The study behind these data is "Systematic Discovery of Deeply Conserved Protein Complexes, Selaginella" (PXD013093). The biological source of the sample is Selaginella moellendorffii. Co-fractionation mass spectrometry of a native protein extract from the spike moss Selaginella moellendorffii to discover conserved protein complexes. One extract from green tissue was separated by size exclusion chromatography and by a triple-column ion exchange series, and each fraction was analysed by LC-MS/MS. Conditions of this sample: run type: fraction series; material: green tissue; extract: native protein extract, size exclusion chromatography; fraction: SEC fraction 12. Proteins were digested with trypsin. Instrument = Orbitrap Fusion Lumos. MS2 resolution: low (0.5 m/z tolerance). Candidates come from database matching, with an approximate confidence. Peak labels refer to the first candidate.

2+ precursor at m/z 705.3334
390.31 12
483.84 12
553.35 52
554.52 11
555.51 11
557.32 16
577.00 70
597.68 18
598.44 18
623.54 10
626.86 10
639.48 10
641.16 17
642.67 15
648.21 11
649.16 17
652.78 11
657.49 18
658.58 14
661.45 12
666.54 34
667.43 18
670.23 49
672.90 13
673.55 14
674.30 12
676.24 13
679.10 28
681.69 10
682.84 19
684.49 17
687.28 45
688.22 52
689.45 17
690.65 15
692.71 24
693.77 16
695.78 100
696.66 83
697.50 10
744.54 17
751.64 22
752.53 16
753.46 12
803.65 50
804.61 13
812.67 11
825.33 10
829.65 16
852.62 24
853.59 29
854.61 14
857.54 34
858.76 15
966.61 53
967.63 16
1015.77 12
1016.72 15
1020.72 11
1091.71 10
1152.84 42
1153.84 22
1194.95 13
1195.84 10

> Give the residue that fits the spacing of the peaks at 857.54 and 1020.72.
gap=163.18; residue=tyrosine (Y); residue mass=163.06

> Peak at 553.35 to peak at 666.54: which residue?
The interval measures 113.19 and matches leucine or isoleucine (L/I), residue mass 113.08.

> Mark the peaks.
390.31,y4+
553.35,y5+ +Y
666.54,y6+ +I
803.65,y7+ +H
966.61,y8+ +Y
1152.84,y10+ +GE
577.00,y10++
670.23,y11++ +W
744.54,b6+
857.54,b7+ +I
1020.72,b8+ +Y
1091.71,b9+ +A
554.52,y5+ isotope
667.43,y6+ isotope
804.61,y7+ isotope
967.63,y8+ isotope
1153.84,y10+ isotope

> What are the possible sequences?
AWGEYHIYASGR
ID confidence: 0.99

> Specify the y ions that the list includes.
y4, y5, y6, y7, y8, y10 and y11.

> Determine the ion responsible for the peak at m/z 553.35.
m/z 553.35 = y5+; the last 5 residues (YASGR), charge 1+.

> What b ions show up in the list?
b6, b7, b8 and b9.

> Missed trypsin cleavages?
No, none.